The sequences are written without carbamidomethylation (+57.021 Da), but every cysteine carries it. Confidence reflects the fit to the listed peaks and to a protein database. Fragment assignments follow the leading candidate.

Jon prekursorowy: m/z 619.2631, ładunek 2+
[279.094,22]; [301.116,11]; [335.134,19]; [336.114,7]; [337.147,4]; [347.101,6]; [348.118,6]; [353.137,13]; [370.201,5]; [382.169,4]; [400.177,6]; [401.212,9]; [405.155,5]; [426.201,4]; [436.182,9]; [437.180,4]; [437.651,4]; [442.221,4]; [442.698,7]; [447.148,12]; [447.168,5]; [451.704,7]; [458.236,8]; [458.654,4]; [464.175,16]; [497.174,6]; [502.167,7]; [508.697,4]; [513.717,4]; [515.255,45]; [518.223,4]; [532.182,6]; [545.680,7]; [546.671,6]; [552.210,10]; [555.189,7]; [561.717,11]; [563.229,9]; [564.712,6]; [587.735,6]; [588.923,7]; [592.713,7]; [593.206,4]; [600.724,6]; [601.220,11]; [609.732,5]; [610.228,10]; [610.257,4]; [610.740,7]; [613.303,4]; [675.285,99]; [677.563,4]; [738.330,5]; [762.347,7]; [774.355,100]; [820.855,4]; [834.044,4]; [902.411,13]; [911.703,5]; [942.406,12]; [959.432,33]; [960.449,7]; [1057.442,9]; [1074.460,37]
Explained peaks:
m/z 401.212: y3
m/z 458.236: y4
m/z 515.255: y5
m/z 675.285: y6
m/z 774.355: y7
m/z 902.411: y8
m/z 451.704: y8²⁺
m/z 959.432: y9
m/z 1074.460: y10
m/z 279.094: b2
m/z 336.114: b3
m/z 464.175: b4
m/z 442.698: y8-H2O²⁺
m/z 942.406: y9-NH3
m/z 1057.442: y10-NH3
m/z 447.148: b4-NH3
m/z 436.182: a4
m/z 610.257: parent-H2O²⁺
Matches: {"YDGQVCGGPER": "secure"}
Modified residues: only the fixed ones; Formula: C50H76N16O19S; Error: -6.2 ppm; Backbone bonds with an ion: 8 of 10; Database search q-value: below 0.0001; Protein: Integrin beta-2-like protein (Itgb2l, Q3UV74); Location: 516-526

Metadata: The biological material was derived from Mus musculus. Recorded for this sample: material: spleen macrophages; health: beta-thalassemia; genotype: Hbbth3/+ (heterozygous beta1/beta2 globin deletion). The proteins had been digested by trypsin. Spectra were acquired on timsTOF Pro 2.